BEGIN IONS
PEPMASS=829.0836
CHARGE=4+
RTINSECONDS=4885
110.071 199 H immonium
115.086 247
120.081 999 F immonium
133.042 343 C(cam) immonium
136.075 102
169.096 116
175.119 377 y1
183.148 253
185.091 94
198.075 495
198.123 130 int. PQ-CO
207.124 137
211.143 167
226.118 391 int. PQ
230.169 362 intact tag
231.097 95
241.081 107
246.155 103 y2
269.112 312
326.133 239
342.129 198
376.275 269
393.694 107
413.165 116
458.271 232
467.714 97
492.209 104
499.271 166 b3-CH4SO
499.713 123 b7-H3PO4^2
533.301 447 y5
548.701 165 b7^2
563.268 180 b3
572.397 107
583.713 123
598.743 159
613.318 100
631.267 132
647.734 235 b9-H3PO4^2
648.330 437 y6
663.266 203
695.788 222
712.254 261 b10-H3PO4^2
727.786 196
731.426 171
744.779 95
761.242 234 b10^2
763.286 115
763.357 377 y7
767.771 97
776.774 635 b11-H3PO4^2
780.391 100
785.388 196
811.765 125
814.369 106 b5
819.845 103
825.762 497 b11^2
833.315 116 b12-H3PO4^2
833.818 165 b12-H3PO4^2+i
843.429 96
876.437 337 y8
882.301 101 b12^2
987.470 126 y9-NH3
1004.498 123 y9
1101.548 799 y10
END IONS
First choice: (tmt)-AM(ox)DNHS(ph)DS(ph)EEELAAFC(cam)PQLDDSTVAR
Match probability: 99%
Lower-ranked matches: none
Modified residues: a TMT 6/10/11-plex tag on the N-terminus, oxidation on M2, phosphorylation on S6, phosphorylation on S8 and carbamidomethylation on C16; Monoisotopic mass: 3312.3192 Da; Error: -4.2 ppm; Share of listed intensity explained: 59%; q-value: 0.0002

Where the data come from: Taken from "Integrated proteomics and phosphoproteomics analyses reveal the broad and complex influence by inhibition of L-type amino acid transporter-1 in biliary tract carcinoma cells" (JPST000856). Sample source (organism): Homo sapiens. Sample conditions: strain: HuCCT1; material: biliary tract cancer cells; extract: IMAC phosphopeptide enrichment. The digestion used trypsin. Mass spectrometer used: Q Exactive.